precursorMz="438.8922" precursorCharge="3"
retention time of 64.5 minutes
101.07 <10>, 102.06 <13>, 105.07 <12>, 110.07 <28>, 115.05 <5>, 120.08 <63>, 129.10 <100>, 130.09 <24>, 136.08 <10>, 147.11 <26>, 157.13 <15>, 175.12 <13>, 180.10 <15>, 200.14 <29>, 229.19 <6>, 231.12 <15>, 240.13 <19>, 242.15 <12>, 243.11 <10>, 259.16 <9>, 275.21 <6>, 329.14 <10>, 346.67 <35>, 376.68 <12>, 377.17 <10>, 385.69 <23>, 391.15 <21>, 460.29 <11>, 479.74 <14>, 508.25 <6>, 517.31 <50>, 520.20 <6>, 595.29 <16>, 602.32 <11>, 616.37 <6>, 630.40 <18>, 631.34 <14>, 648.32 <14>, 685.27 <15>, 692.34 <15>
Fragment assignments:
  147.11 y1
  275.21 y2
  460.29 y4
  517.31 y5
  259.16 y5²⁺
  630.40 y6
  685.27 b5
  129.10 y1-H2O
  130.09 y1-NH3
  391.15 b3-H2O
  243.11 int GGQ
  101.07 imm(Q)
  102.06 imm(E)
  110.07 imm(H)
  120.08 imm(F)
Ranked matches:
* C[Pyro-carbamidomethyl]KHFELGGQKK (moderate, 70%)
* none of these (very low, 30%)
Precursor neutral mass: 1313.655 Da

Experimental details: Sample from Caenorhabditis elegans. Experimental condition: material: whole animals, neuronal proteins labelled by TurboID; genotype: pkc-1(nj3) loss of function; pan-neuronal TurboID; time: young adult; extract: streptavidin-enriched proteins, total peptides. The peptides come from proteins digested with trypsin. The mass spectrometer used was Q Exactive HF, with HCD as the fragmentation method.